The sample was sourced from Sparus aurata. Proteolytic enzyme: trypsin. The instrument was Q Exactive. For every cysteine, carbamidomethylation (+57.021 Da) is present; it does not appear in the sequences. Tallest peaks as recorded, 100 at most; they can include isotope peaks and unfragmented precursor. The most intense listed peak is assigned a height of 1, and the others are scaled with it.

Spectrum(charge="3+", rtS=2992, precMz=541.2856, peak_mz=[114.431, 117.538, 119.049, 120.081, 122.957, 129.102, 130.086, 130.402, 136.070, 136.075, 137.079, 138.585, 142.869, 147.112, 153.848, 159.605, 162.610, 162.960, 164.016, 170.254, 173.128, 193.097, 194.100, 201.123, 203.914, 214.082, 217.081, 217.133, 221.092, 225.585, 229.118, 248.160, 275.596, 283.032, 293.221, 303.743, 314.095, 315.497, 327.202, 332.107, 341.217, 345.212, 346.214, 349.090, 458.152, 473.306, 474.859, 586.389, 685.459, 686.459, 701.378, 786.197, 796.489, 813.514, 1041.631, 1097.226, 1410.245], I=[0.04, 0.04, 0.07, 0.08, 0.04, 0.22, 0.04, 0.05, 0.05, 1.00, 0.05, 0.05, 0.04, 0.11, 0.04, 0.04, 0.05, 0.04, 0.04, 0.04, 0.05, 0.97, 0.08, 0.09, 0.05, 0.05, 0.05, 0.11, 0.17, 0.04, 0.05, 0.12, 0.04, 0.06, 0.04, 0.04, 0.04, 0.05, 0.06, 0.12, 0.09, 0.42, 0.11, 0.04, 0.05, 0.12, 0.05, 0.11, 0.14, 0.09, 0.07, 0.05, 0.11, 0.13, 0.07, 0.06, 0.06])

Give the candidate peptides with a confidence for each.
GYGSSEDIQVLKPTK, probability 99%

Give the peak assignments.
| m/z | ion |
|---|---|
| 136.075 | imm. Y |
| 193.097 | a2 |
| 345.212 | y3 |
| 129.102 | y1-H2O |
| 221.092 | b2 |
| 685.459 | y6 |
| 813.514 | y7 |
| 248.160 | y2 |
| 473.306 | y4 |
| 332.107 | int(SED) |
| 586.389 | y5 |
| 346.214 | y3 isotope |
| 796.489 | y7-NH3 |
| 147.112 | y1 |
| 686.459 | y6 isotope |
| 201.123 | int(DI-CO) |
| 341.217 | int(IQV) |
| 194.100 | a2 isotope |
| 1041.631 | y9 |
| 701.378 | y13++ |
| 327.202 | y3-H2O |
| 229.118 | int(DI) |
| 137.079 | imm. Y isotope |
| 217.081 | int(SE) |
| 130.086 | y1-NH3 |
| 314.095 | int(SED-H2O) |

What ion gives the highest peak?
The peak at m/z 136.075 is the ion imm. Y, which here means the immonium ion of tyrosine.